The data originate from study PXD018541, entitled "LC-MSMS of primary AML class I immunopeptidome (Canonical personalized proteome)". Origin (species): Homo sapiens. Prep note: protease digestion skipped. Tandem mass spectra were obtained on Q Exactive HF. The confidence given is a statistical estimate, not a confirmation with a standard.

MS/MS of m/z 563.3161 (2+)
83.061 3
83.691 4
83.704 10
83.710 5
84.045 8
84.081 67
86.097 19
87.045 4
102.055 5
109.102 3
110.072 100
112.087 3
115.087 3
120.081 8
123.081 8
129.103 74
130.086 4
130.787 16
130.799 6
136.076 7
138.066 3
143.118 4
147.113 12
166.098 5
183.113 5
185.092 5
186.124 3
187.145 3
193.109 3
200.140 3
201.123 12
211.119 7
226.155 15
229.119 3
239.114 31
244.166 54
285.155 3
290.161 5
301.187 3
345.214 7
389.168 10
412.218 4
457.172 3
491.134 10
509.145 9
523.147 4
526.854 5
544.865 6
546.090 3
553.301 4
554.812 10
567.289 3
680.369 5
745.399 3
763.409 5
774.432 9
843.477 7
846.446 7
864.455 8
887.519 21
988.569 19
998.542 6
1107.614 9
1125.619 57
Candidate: HTITNLTTPK
Certainty: 0.99
Calculated monoisotopic mass: 1124.6190 Da
Error: -1.2 ppm
Protein match: Histone-lysine N-methyltransferase SETD1A (SETD1A, O15047)
Observed mass: 1124.618 Da
Residues whose order the peaks leave open: T4-N5
Ions assigned:
147.113	y1
244.166	y2
345.214	y3
774.432	y7
887.519	y8
988.569	y9
239.114	b2
567.289	b5
680.369	b6
129.103	y1-H2O
130.086	y1-NH3
226.155	y2-H2O
763.409	b7-H2O
864.455	b8-H2O
211.119	a2
84.081	immonium K-NH3
86.097	immonium L/I
110.072	immonium H